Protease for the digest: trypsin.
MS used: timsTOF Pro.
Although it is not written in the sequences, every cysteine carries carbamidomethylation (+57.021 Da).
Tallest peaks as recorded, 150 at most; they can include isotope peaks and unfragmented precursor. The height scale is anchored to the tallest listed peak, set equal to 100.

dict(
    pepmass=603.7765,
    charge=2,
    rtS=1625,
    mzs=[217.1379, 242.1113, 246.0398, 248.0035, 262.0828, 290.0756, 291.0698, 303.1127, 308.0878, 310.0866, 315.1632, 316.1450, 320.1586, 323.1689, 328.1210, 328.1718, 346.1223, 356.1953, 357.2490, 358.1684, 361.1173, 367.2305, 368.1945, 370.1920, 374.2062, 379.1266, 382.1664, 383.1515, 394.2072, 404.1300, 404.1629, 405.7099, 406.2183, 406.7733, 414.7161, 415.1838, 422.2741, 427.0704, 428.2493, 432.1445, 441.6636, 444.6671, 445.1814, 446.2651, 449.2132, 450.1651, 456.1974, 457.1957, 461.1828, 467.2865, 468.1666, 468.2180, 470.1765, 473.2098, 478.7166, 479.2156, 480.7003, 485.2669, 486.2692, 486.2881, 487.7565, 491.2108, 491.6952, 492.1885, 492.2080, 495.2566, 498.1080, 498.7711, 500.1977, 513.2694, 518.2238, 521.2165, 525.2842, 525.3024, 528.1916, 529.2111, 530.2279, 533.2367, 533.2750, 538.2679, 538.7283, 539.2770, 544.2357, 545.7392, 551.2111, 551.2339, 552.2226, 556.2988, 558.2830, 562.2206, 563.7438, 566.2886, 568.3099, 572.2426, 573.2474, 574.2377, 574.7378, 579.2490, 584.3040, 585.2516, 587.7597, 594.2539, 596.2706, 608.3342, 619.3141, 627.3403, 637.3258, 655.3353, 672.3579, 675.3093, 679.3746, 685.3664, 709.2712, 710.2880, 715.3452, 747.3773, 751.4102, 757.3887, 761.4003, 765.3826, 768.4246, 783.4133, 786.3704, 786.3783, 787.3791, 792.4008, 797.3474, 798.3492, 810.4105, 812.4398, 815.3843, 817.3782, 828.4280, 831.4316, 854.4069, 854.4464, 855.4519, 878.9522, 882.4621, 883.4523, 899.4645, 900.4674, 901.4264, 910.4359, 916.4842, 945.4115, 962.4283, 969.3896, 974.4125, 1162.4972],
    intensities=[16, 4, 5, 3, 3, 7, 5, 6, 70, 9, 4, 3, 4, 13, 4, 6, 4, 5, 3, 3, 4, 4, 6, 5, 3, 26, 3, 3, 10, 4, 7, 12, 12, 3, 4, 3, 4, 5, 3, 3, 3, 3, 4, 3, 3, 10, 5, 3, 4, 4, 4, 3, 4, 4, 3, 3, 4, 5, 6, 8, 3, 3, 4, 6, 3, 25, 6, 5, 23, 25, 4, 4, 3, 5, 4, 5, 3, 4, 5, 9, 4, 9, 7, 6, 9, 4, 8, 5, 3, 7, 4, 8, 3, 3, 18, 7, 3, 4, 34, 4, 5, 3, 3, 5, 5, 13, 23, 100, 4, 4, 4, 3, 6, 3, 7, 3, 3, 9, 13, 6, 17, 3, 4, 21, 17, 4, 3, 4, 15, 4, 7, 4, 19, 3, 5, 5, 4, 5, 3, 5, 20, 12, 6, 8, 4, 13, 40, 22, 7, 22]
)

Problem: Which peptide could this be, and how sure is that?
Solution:
1. IMPGVSATAACE - 0.99

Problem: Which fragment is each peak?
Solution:
308.0878,y(2)
962.4283,y(10)
379.1266,y(3)
899.4645,b(10)
828.4280,b(9)
217.1379,a(2)
810.4105,b(9)-H2O
900.4674,b(10) M+1
450.1651,y(4)
551.2111,y(5)
757.3887,b(8)
290.0756,y(2)-H2O
709.2712,y(7)
303.1127,internal-AAC
361.1173,y(3)-H2O
315.1632,internal-GVSA

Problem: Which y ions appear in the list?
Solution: y2, y3, y4, y5, y7 and y10.